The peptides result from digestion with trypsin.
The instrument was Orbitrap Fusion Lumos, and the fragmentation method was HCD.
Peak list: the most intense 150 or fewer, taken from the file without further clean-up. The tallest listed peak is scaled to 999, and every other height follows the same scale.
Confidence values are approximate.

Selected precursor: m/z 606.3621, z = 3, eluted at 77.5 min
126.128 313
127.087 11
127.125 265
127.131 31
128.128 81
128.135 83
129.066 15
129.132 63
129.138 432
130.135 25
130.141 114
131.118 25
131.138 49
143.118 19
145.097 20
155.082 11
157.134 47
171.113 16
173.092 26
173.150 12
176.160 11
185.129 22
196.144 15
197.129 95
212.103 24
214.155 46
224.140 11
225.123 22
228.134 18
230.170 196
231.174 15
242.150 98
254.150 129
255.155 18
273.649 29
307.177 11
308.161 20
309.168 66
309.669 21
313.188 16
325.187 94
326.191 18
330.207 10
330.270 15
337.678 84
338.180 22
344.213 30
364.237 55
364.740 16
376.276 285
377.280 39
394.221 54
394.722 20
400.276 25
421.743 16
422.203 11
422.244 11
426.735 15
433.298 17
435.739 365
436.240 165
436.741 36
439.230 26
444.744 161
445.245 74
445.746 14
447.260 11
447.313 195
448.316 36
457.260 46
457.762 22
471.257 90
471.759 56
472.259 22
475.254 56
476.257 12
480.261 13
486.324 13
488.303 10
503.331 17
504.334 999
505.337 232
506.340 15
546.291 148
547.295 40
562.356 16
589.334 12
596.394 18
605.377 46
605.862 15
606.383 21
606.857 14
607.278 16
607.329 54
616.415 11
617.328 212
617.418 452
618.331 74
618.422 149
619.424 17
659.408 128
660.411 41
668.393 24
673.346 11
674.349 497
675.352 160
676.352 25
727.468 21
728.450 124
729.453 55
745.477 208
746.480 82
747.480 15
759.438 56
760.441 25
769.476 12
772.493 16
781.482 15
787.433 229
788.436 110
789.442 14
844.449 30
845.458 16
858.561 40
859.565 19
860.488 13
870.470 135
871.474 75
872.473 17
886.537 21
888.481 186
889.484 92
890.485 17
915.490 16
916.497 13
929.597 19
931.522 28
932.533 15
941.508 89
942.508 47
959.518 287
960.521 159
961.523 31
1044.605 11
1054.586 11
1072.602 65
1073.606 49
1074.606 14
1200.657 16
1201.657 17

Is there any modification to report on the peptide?
Yes; a TMT 6/10/11-plex tag on the N-terminus and a TMT 6/10/11-plex tag on K14.

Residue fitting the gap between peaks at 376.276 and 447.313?
It works out to 71.037, which fits alanine (A) (residue mass 71.037).

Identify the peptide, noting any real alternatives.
{"[TMT6plex]-NMAAGLTAIQLGAK[TMT6plex]": "near certain"}

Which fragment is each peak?
376.276: y1
447.313: y2
504.334: y3
617.418: y4
745.477: y5
858.561: y6
929.597: y7
344.213: b1
475.254: b2
546.291: b3
617.328: b4
674.349: b5
787.433: b6
888.481: b7
959.518: b8
1072.602: b9
1200.657: b10
486.324: y3-H2O
728.450: y5-NH3
870.470: b7-H2O
941.508: b8-H2O
1054.586: b9-H2O
447.260: a2
589.334: a4
759.438: a6
860.488: a7
931.522: a8
1044.605: a9
129.066: int(AG)
143.118: int(GL-CO)
145.097: int(TA-CO)
155.082: int(TA-H2O)
157.134: int(AI-CO)
171.113: int(GL)
173.092: int(TA)
185.129: int(AI)
214.155: int(IQ-CO)
242.150: int(IQ)
313.188: int(AIQ)
230.170: tag ion
126.128: tag reporter
127.125: tag reporter
127.131: tag reporter
128.128: tag reporter
128.135: tag reporter
129.132: tag reporter
129.138: tag reporter
130.135: tag reporter
130.141: tag reporter
131.138: tag reporter
231.174: tag ion isotope
377.280: y1 isotope
448.316: y2 isotope
476.257: b2 isotope
505.337: y3 isotope
506.340: y3 2nd isotope
547.295: b3 isotope
618.331: b4 isotope
618.422: y4 isotope
619.424: y4 2nd isotope
675.352: b5 isotope
676.352: b5 2nd isotope
729.453: y5-NH3 isotope
746.480: y5 isotope
747.480: y5 2nd isotope
760.441: a6 isotope
788.436: b6 isotope
789.442: b6 2nd isotope
859.565: y6 isotope
871.474: b7-H2O isotope
872.473: b7-H2O 2nd isotope
889.484: b7 isotope
890.485: b7 2nd isotope
932.533: a8 isotope
942.508: b8-H2O isotope
960.521: b8 isotope
961.523: b8 2nd isotope
1073.606: b9 isotope
1074.606: b9 2nd isotope
1201.657: b10 isotope

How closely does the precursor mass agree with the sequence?
Referenced to the computed m/z of 606.3622, the error is -0.1 ppm.